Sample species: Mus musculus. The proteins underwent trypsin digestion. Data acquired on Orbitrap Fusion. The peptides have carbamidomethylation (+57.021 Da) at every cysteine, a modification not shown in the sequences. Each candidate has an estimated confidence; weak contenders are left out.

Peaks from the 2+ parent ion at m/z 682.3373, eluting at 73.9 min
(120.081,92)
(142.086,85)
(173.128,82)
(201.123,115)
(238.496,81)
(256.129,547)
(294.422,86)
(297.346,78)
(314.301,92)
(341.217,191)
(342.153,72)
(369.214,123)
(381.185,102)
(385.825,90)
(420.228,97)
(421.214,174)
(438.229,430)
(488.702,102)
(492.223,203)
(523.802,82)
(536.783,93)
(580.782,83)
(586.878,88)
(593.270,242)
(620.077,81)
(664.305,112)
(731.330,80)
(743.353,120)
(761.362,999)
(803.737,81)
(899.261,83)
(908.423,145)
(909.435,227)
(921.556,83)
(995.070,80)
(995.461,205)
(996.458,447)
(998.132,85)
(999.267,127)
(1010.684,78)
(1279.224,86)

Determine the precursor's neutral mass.
Using (m/z − 1.00728) × 2, the mass is 1362.660 Da.

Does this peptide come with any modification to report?
Yes, modified as follows: formylation on the N-terminus.

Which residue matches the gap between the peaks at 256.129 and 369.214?
The residue matching the gap of 113.085 is leucine or isoleucine (L/I), residue mass 113.084.

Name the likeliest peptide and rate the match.
[+27.9949]-LNISFPATGCQK
Confidence: very likely, 90%
Other possibilities: none

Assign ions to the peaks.
120.081 = immonium F | 142.086 = b1 | 173.128 = internal IS-CO | 201.123 = internal IS | 256.129 = b2 | 341.217 = a3 | 369.214 = b3 | 381.185 = y7^2 | 438.229 = b4-H2O | 492.223 = y4 | 593.270 = y5 | 664.305 = y6 | 743.353 = y7-H2O | 761.362 = y7 | 908.423 = y8 | 995.461 = y9

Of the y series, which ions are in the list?
y4, y5, y6, y7, y8 and y9.

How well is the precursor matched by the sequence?
That is an error of -0.1 ppm, since the calculated m/z is 682.3374.

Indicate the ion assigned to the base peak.
m/z 761.362 corresponds to y7, i.e. the last 7 residues (PATGCQK), charge 1+.

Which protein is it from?
Small ribosomal subunit protein eS6 (Rps6, P62754), residues 3 to 14.